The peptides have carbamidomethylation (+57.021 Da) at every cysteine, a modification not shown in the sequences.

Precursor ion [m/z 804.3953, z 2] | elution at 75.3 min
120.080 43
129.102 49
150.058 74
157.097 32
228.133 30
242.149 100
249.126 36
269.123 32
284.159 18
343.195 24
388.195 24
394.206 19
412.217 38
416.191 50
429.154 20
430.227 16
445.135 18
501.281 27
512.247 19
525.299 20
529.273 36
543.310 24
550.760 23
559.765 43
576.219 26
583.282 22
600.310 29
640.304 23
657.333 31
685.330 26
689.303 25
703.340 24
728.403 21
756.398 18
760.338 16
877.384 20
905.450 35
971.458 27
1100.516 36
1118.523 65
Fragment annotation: y1 (150.058), y2 (249.126), y9 (905.450), b2 (228.133), b5 (543.310), b6 (703.340), b9 (971.458), b10 (1118.523), b5-H2O (525.299), b6-H2O (685.330), b10-H2O (1100.516), int(IAG) (242.149), int(PGN) (269.123), int(QTL) (343.195), int(PGNF) (416.191), int(CPGN) (429.154), int(PGNFI) (529.273), int(PGNFIA) (600.310), F immonium (120.080)
Top hit: VQTLTCPGNFIAGVM
ID confidence: 95%
Chemical formula: C70H114N18O21S2
Theoretical neutral mass: 1606.7847 Da
Explained intensity: 58%
Backbone bonds with an ion: 7 of 14
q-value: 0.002
Measured neutral mass: 1606.776 Da
Termini: one end was not made by the enzyme
Residues the ladder does not order: V1-Q2, T3-T5, P7-N9, I11-G13

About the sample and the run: Source organism: Actinia fragacea. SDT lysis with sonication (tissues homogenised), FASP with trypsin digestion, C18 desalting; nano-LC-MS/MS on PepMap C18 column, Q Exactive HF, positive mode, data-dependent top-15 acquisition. The peptides come from proteins digested with trypsin. The peptide ions were fragmented by HCD; the mass spectrometer was Q Exactive HF.